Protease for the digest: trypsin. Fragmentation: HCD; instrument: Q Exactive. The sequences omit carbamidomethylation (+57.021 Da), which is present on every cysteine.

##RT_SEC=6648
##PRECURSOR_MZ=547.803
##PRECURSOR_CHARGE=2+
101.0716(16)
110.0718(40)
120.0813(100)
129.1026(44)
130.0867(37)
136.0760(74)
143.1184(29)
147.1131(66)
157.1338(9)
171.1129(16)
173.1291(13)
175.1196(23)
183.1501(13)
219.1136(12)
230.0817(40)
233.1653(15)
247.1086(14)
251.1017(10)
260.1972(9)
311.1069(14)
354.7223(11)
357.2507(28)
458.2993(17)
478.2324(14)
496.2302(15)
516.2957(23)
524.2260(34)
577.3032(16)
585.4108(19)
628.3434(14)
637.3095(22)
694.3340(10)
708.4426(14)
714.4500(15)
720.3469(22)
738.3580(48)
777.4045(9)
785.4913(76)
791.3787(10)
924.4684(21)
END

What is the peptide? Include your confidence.
[-17.0265]-QFQHLTPIK 99%

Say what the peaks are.
101.07 immonium Q | 110.07 immonium H | 120.08 immonium F | 129.10 y1-H2O | 130.09 y1-NH3 | 147.11 y1 | 260.20 y2 | 354.72 y6^2 | 357.25 y3 | 458.30 y4 | 496.23 a4 | 524.23 b4 | 637.31 b5 | 708.44 y6 | 720.35 b6-H2O | 738.36 b6